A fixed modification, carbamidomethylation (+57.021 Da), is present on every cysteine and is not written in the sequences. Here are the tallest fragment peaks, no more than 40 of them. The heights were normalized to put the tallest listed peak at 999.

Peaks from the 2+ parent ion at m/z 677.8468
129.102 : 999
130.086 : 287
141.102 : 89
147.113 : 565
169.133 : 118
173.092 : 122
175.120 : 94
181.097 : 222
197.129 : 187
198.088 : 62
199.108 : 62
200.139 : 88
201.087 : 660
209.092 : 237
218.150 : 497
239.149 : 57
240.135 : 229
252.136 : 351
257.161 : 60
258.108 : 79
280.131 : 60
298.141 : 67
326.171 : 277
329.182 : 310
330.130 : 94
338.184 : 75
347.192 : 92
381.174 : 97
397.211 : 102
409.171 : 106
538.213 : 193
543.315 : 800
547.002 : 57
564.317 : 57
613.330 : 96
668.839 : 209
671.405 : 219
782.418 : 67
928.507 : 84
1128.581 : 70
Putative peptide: EPAEEQKPVEAK [0.99]
Molecular formula: C58H95N15O22
Monoisotopic mass: 1353.6776 Da
Precursor error: +1.1 ppm
Bond coverage: 9 of 11
Observed mass: 1353.679 Da
Labelled peaks: 129.102 -> y_1-H2O+; 130.086 -> y_1-NH3+; 147.113 -> y_1+; 169.133 -> internal PV-CO; 173.092 -> internal AE-CO; 197.129 -> internal PV; 199.108 -> a_2+; 200.139 -> y_2-H2O+; 201.087 -> internal AE; 209.092 -> b_2-H2O+; 218.150 -> y_2+; 257.161 -> internal QK; 258.108 -> internal EQ; 280.131 -> b_3-H2O+; 298.141 -> b_3+; 326.171 -> internal PVE; 329.182 -> y_3-H2O+; 330.130 -> internal AEE; 347.192 -> y_3+; 397.211 -> internal PVEA; 409.171 -> b_4-H2O+; 538.213 -> b_5-H2O+; 543.315 -> y_5+; 613.330 -> y_11++; 668.839 -> precursor-H2O++; 671.405 -> y_6+; 928.507 -> y_8+; 1128.581 -> y_10+

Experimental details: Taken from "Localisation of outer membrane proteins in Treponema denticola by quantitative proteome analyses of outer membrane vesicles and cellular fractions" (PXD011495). Organism of origin: Treponema denticola ATCC 35405. The sample: strain: ATCC 35405. Enzyme: trypsin. Instrument: Q Exactive.